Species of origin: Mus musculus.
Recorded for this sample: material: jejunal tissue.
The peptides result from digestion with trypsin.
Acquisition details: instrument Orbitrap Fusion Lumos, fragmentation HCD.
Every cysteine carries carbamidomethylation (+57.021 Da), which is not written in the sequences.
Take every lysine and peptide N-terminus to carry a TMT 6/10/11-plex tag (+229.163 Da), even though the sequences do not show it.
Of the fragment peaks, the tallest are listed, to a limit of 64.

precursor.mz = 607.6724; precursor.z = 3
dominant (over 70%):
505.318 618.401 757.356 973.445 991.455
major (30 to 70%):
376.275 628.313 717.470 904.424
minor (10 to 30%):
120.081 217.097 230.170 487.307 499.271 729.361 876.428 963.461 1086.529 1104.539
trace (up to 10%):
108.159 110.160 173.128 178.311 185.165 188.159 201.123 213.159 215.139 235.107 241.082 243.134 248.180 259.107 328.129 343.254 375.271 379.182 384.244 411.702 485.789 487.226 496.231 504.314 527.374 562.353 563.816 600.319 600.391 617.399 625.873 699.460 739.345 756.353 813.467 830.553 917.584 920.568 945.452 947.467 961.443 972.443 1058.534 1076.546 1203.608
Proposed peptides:
  PGDEEFSIVLEK [confident]
PTMs: only the fixed ones
Formula: C77[13C]8H135N15[15N]2O26
Calculated mass: 1819.9973 Da
Explained intensity: 92%
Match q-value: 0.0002
Residues the ladder does not order: P1-G2
Identified fragments:
505.318 y2
973.445 b7-H2O
618.401 y3
757.356 b5
991.455 b7
376.275 y1
717.470 y4
904.424 b6
628.313 b4
499.271 b3
230.170 intact tag
1104.539 b8
963.461 a7
120.081 imm(F)
1086.529 b8-H2O
729.361 a5
217.097 int(FS-H2O)
876.428 a6
487.307 y2-H2O
185.165 int(IV-CO)
1076.546 a8
1203.608 b9
830.553 y5
739.345 b5-H2O
213.159 int(IV)
215.139 int(LE-CO)
173.128 int(SI-CO)
600.319 a4
917.584 y6
384.244 b2
201.123 int(SI)
243.134 int(LE)
235.107 int(FS)
600.391 y3-H2O
699.460 y4-H2O